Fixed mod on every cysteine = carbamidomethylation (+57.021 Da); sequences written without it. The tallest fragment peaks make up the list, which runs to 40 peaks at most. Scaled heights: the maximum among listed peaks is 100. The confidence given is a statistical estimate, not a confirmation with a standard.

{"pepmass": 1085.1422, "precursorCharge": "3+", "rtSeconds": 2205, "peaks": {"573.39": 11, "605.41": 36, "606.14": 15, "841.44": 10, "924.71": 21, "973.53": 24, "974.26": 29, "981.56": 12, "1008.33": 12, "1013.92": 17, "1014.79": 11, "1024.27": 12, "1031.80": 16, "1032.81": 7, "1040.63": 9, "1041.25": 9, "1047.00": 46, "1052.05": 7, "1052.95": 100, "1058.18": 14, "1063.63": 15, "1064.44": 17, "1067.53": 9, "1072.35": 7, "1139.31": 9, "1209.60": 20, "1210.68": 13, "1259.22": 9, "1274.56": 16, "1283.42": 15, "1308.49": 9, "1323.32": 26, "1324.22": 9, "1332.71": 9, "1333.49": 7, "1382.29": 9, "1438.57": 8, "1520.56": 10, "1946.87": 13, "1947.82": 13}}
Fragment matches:
* 841.44 = y7
* 1209.60 = y11
* 605.41 = y11++
* 973.53 = y17++
* 1024.27 = y18++ +T
* 1438.57 = y25++
* 1520.56 = y26++ +Y
* 1308.49 = b11
* 1283.42 = y23-H3PO4++
* 573.39 = b5-H2O
* 1946.87 = b17-H3PO4
* 974.26 = b17-H3PO4++
* 924.71 = y17-H3PO4++ or y16++
* 1013.92 = y26+++ or b17-H2O++
* 1052.95 = precursor-H3PO4+++
* 1210.68 = y11 iso1
* 1947.82 = b17-H3PO4 iso1
Ranked matches:
#1 TLYNVEEEDNTPSTHFS[Phospho]PPSSPSM[Oxidation]VVHR 65%
#2 TLYNVEEEDNTPS[Phospho]THFSPPSSPSM[Oxidation]VVHR 15%
#3 TLYNVEEEDNTPST[Phospho]HFSPPSSPSM[Oxidation]VVHR 5%
These differ only in where the modification sits.
Source protein: Metabotropic glutamate receptor 1 (Grm1, P97772) | Position in protein: 953-980

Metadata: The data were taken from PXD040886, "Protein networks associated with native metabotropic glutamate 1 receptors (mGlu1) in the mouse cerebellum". This sample is of Mus musculus origin. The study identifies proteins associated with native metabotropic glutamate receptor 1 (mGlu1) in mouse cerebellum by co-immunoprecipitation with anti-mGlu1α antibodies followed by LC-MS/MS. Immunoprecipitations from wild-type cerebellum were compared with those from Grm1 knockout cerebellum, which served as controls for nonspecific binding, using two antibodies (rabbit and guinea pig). Sample details: material: cerebellum; treatment: immunoprecipitation with anti-mGlu1α antibody. Digestion protease: trypsin. Spectra from LTQ Orbitrap, fragmentation method CID. Low-resolution MS/MS; allow 0.5 m/z on fragment masses.